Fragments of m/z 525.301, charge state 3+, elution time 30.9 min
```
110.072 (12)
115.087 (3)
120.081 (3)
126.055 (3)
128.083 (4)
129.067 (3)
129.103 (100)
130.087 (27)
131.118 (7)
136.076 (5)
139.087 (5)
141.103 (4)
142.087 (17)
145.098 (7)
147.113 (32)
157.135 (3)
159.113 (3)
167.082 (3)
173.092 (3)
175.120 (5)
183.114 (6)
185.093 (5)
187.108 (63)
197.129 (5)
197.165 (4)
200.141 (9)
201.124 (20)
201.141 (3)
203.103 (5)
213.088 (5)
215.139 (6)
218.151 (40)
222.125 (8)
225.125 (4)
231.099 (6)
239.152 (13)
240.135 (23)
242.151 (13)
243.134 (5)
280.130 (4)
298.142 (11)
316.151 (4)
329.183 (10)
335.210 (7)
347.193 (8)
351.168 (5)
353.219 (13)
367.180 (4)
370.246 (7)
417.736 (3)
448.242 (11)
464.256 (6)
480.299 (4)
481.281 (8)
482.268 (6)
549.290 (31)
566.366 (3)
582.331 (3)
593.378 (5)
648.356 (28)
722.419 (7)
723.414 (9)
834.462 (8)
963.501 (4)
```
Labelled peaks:
- 120.081: b2-H2O^2+
- 129.103: y1-H2O
- 130.087: y1-NH3
- 147.113: y1
- 185.093: TT-H2O internal
- 200.141: y2-H2O
- 201.124: y2-NH3
- 203.103: TT internal
- 213.088: TE-H2O internal
- 215.139: LE-CO internal
- 218.151: y2
- 225.125: LE-H2O internal
- 231.099: TE internal
- 239.152: b2-H2O
- 240.135: b2-NH3
- 242.151: LQ internal
- 243.134: LE internal
- 298.142: EK[+58.0055]-H2O internal
- 316.151: EK[+58.0055] internal
- 329.183: y3-H2O
- 347.193: y3
- 353.219: b3-NH3
- 370.246: b3
- 417.736: y7^2+
- 448.242: y4
- 480.299: b4-H2O
- 481.281: b4-NH3
- 549.290: y5
- 593.378: b5-H2O
- 648.356: y6
- 722.419: b6-H2O
- 723.414: y12^2+
- 834.462: y7
- 963.501: y8
Suggested sequence: QKLQLEK[+58.0055]VTTEAK
How sure: moderate, 75%
Alternative assignments: other - very weak, 25%
Measured neutral mass: 1572.881 Da

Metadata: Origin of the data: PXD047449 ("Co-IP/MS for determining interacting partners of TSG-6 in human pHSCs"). The sample is from Homo sapiens. Experimental condition: material: primary hepatic stellate cells; treatment: vehicle (PBS); time: 2 h; extract: anti-His tag co-immunoprecipitation. For digestion, trypsin was used. Instrument: Orbitrap Fusion; fragmentation: HCD.